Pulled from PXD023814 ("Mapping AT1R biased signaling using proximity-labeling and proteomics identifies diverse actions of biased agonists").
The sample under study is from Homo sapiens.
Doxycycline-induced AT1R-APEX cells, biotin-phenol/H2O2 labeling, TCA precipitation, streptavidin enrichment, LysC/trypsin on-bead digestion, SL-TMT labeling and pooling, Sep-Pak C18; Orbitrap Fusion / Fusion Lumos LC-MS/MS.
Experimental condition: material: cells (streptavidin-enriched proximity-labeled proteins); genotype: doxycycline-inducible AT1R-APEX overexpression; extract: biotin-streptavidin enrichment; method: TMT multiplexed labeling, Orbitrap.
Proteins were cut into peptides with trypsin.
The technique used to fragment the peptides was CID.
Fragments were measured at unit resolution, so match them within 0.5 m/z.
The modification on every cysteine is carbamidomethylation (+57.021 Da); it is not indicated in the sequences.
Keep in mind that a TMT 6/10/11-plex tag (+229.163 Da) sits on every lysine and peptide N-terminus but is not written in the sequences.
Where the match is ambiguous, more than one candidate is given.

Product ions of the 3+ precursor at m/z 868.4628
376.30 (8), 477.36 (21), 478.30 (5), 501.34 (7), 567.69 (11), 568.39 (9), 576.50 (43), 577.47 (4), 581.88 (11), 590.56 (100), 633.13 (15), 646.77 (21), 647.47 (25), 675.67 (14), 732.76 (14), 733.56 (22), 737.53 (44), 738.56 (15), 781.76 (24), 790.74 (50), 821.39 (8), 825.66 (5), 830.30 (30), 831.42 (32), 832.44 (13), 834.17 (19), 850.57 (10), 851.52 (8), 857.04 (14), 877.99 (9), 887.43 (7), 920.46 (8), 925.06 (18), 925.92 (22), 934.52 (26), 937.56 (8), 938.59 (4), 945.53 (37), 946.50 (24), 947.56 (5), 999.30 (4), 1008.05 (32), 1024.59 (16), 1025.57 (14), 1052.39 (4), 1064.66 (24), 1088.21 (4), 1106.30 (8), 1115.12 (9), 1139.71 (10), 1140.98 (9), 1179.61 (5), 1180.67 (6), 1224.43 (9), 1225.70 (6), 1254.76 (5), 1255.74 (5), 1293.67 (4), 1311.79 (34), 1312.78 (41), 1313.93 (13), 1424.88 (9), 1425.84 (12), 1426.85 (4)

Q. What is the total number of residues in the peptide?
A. It has 21 residues.

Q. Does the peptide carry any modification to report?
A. No, nothing to report.

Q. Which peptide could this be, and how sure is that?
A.
1. SIAGGTDNPHIGDDSSIFITK, secure

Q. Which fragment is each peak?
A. 590.56 b10 2+ or y3, 790.74 b14 2+, 737.53 y4, 945.53 b8, 1311.79 y10, 831.42 b7, 830.30 y13 2+, 781.76 y12 2+ or b14-H2O 2+, 946.50 b8 isotope, 477.36 y2, 646.77 b11 2+, 834.17 b15 2+, 925.06 b17-H2O 2+, 1024.59 y7 or b9-H2O, 738.56 y4 isotope, 732.76 b13 2+, 675.67 b12 2+, 832.44 b7 isotope, 1139.71 y8, 850.57 y5, 1424.88 y11, 937.56 y6, 376.30 y1, 501.34 b3, 1179.61 b10, 478.30 y2 isotope, 1254.76 y9, 938.59 y6 isotope, 1052.39 y18 2+, 1293.67 y10-H2O

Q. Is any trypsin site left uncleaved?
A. It has none.

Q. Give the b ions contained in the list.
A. b3, b7, b8, b10, b11, b12, b13, b14 and b15.

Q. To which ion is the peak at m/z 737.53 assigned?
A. That's y4 at m/z 737.53, in other words the last 4 residues (FITK), charge 1+.